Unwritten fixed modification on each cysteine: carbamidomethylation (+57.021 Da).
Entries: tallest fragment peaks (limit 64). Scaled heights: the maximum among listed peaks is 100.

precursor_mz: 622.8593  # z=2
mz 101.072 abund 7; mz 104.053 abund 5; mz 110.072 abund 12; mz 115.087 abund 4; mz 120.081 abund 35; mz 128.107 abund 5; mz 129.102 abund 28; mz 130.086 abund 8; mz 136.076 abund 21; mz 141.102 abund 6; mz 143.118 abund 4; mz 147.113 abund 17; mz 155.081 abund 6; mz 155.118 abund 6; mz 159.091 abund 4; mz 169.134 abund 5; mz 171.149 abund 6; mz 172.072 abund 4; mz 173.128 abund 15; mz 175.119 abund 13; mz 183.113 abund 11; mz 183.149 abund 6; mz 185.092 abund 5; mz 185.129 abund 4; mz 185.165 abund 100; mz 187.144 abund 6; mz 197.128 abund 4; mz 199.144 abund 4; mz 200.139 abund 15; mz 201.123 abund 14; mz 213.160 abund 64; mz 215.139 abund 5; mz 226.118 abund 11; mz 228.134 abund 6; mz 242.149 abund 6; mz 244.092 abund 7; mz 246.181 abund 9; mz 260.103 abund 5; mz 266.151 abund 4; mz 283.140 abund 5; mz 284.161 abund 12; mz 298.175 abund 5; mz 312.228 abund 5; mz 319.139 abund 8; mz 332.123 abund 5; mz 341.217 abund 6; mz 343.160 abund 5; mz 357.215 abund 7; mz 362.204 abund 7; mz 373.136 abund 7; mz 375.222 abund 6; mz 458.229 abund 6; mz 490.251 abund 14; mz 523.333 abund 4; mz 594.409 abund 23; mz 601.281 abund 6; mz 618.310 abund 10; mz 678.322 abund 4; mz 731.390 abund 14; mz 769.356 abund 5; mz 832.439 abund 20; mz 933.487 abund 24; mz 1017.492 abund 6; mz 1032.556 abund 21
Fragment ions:
101.07  imm. Q
129.10  y1-H2O
130.09  y1-NH3
147.11  y1
171.15  internal-VV-CO
173.13  internal-VT-CO
183.11  internal-VT-H2O
185.17  a2
187.14  internal-TL-CO
197.13  internal-TL-H2O
199.14  internal-VV
201.12  internal-VT
213.16  b2
215.14  internal-TL
242.15  internal-LQ
244.09  internal-QD
246.18  y2
312.23  b3
357.22  y3-H2O
373.14  internal-QDE
375.22  y3
490.25  y4
601.28  y5-NH3
618.31  y5
731.39  y6
832.44  y7
933.49  y8
1032.56  y9
Sequence: LVVTTLQDEVK
Confidence in the match: 0.99
Mods: none; Molecular formula: C55H97N13O19; Calculated monoisotopic mass: 1243.7024 Da; Mass error: +1.3 ppm; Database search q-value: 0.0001; Species: Neurospora crassa; Precursor neutral mass: 1243.704 Da

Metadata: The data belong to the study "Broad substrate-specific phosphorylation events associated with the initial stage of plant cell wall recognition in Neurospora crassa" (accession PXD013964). The specimen is from Neurospora crassa. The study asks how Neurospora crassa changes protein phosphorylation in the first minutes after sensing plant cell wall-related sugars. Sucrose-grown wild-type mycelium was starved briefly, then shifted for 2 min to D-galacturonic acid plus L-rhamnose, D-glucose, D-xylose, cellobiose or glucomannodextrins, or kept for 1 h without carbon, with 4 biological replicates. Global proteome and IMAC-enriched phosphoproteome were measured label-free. Recorded for this sample: strain: FGSC 2489; genotype: wild type; medium: Vogel's salts, pre-grown on 2% sucrose; treatment: glucomannodextrins; dose: 2 mM; time: 2 minute. Protease used: trypsin. Recorded on Q Exactive.